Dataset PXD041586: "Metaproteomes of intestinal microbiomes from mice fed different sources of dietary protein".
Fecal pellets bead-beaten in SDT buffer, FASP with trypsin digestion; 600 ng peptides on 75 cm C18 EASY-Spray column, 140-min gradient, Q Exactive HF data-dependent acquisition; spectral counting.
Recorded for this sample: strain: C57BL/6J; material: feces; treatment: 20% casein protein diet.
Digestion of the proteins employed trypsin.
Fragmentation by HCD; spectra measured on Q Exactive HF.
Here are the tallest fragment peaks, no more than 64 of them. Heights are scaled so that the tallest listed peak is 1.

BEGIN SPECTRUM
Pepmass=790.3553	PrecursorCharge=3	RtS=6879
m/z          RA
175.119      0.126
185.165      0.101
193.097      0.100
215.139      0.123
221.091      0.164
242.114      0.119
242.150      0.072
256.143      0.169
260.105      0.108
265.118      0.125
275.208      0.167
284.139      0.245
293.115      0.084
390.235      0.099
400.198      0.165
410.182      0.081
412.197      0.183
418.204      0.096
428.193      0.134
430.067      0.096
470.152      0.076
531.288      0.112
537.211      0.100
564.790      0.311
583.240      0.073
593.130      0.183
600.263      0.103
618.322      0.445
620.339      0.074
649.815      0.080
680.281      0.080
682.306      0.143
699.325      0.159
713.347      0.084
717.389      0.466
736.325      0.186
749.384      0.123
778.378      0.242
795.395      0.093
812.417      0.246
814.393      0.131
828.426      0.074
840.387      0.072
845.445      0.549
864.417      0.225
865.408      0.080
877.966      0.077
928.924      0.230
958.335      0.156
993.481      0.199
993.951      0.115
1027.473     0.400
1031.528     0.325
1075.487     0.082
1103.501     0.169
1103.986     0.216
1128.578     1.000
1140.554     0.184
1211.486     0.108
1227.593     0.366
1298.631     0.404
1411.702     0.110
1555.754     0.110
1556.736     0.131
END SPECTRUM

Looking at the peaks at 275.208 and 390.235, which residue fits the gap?
A difference of 115.027 is observed; it matches aspartate (D), residue mass 115.027.

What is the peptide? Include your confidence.
YGYENDSEIASLYDEMVDKK (secure, 99%)

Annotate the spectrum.
y2 275.208, y3 390.235, y5 620.339, y6 749.384, y7 864.417, y8 1027.473, y9 1140.554, y10 1227.593, y11 1298.631, y11++ 649.815, y12 1411.702, y14++ 814.393, y16++ 928.924, y19++ 1103.501, b2 221.091, b8 958.335, b11-H2O 1211.486, a2 193.097
Likely interfering peptide: IVNGEDAIPGSWPWQVSLQDR (3+, m/z 789.73): y1 175.119, y3 418.204, y4 531.288, y5 618.322, b7 699.325, y6 717.389, b8 812.417, y7 845.445, y8 1031.528, y9 1128.578, y13 1555.754